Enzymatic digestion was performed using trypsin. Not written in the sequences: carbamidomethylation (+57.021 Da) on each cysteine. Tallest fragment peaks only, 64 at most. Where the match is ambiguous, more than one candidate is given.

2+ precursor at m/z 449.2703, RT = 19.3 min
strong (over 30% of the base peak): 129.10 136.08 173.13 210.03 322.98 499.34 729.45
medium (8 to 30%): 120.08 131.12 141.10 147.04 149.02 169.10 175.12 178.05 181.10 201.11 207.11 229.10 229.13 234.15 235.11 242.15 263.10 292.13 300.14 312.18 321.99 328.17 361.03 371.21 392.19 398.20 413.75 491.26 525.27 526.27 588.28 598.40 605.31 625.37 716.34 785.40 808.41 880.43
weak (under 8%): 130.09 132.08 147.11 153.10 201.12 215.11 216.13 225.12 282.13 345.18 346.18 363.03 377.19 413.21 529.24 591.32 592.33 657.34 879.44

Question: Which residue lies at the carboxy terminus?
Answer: Residue: arginine (R).

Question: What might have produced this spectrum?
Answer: APMVPVKR
Est. probability: 0.99
Other contenders: none found

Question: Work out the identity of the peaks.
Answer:
175.12 → y1
499.34 → y4
598.40 → y5
729.45 → y6
413.75 → y7^2
169.10 → b2
300.14 → b3
282.13 → b3-18
141.10 → a2
328.17 → internal PMV